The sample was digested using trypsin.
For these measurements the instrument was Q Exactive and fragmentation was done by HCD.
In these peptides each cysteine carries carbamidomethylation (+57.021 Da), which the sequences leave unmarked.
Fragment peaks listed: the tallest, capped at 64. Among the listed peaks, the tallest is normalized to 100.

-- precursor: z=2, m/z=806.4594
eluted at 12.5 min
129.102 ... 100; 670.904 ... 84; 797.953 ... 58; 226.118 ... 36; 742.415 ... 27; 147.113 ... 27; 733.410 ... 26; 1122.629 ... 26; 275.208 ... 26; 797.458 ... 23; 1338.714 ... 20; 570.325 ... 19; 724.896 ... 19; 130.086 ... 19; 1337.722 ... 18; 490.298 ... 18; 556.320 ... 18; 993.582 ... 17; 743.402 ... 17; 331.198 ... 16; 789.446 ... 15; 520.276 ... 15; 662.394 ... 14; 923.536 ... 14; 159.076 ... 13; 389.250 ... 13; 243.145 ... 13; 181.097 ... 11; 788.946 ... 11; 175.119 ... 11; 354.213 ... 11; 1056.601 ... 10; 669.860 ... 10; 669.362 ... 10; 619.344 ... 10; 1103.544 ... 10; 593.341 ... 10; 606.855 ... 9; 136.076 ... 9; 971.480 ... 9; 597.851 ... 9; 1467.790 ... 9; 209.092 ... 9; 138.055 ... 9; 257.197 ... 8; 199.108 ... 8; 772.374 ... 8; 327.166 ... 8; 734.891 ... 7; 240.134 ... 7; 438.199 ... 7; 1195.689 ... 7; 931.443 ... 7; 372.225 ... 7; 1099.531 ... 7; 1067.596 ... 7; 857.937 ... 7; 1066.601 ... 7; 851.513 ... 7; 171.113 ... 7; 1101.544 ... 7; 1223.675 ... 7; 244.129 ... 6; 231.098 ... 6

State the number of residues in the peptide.
Residues: 14.

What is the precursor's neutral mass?
1610.904 Da [(m/z − 1.00728) × 2].

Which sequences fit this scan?
VGDKRPQLVETNKK 90%

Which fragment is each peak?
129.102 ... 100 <a2>; 670.904 ... 84 <y11++>; 797.953 ... 58 <prec-NH3++>; 226.118 ... 36 <internal PQ>; 742.415 ... 27 <?>; 147.113 ... 27 <y1>; 733.410 ... 26 <b13++>; 1122.629 ... 26 <b10>; 275.208 ... 26 <y2>; 797.458 ... 23 <prec-H2O++>; 1338.714 ... 20 <b12 M+1>; 570.325 ... 19 <?>; 724.896 ... 19 <b13-NH3++>; 130.086 ... 19 <y1-NH3>; 1337.722 ... 18 <b12>; 490.298 ... 18 <y4>; 556.320 ... 18 <b5>; 993.582 ... 17 <b9>; 743.402 ... 17 <?>; 331.198 ... 16 <?>; 789.446 ... 15 <?>; 520.276 ... 15 <?>; 662.394 ... 14 <y11-NH3++>; 923.536 ... 14 <?>; 159.076 ... 13 <?>; 389.250 ... 13 <y3>; 243.145 ... 13 <internal NK>; 181.097 ... 11 <?>; 788.946 ... 11 <?>; 175.119 ... 11 <?>; 354.213 ... 11 <?>; 1056.601 ... 10 <y9>; 669.860 ... 10 <b12++ M+1>; 669.362 ... 10 <b12++>; 619.344 ... 10 <y5>; 1103.544 ... 10 <?>; 593.341 ... 10 <?>; 606.855 ... 9 <y10++>; 136.076 ... 9 <?>; 971.480 ... 9 <?>; 597.851 ... 9 <y10-H2O++>; 1467.790 ... 9 <?>; 209.092 ... 9 <?>; 138.055 ... 9 <?>; 257.197 ... 8 <y2-H2O>; 199.108 ... 8 <?>; 772.374 ... 8 <?>; 327.166 ... 8 <?>; 734.891 ... 7 <?>; 240.134 ... 7 <?>; 438.199 ... 7 <?>; 1195.689 ... 7 <y10-NH3>; 931.443 ... 7 <?>; 372.225 ... 7 <y3-NH3>; 1099.531 ... 7 <?>; 1067.596 ... 7 <?>; 857.937 ... 7 <?>; 1066.601 ... 7 <?>; 851.513 ... 7 <?>; 171.113 ... 7 <?>; 1101.544 ... 7 <?>; 1223.675 ... 7 <b11>; 244.129 ... 6 <a3>; 231.098 ... 6 <internal ET>